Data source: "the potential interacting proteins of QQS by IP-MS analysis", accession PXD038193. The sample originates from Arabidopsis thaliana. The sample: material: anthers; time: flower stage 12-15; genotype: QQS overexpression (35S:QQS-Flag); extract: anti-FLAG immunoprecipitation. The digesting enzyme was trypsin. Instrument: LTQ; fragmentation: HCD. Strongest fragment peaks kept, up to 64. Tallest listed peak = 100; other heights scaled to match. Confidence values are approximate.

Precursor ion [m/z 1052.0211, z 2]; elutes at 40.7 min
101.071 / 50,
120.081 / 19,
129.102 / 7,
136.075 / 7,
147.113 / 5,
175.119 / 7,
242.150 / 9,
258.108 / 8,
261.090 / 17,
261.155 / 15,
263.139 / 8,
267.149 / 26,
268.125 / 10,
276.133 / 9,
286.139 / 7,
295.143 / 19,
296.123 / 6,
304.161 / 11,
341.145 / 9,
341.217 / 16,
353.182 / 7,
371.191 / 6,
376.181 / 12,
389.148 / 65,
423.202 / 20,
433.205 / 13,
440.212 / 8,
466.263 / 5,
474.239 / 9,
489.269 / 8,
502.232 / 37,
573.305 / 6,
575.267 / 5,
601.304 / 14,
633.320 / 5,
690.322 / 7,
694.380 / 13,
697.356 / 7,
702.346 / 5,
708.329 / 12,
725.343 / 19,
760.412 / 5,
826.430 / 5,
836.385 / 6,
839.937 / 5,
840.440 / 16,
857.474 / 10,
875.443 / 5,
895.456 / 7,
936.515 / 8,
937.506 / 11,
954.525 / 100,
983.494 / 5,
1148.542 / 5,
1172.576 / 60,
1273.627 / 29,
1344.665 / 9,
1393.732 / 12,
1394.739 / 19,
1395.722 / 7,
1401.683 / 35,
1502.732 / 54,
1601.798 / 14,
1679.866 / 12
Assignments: 175.12 y1 +R | 304.16 y2 +E | 433.21 y3 +E | 633.32 y5 +TV | 875.44 y7 +EL | 1172.58 y10 +PAE | 1273.63 y11 +T | 1344.67 y12 +A | 1401.68 y13 +G | 1502.73 y14 +T | 1601.80 y15 +V | 261.09 b2 +ME | 389.15 b3 +Q | 502.23 b4 +L | 601.30 b5 +V | 702.35 b6 +T | 474.24 a4 | 573.31 a5 | 341.22 internal QLV | 353.18 internal EQL-H2O | 371.19 internal EQL | 101.07 Imm-Q
Sequences that fit:
1) MEQLVTGATPAEELTVEER, 0.99
Modifications: none | Molecular formula: C88H147N23O34S | Theoretical neutral mass: 2102.0201 Da | Precursor error: +3.6 ppm | Explained intensity: 48% | Cleavages seen: 13 of 18 | Peptide ends: one end was not made by the enzyme | Residues whose order the peaks leave open: M1-E2, P10-E12, E13-L14, T15-V16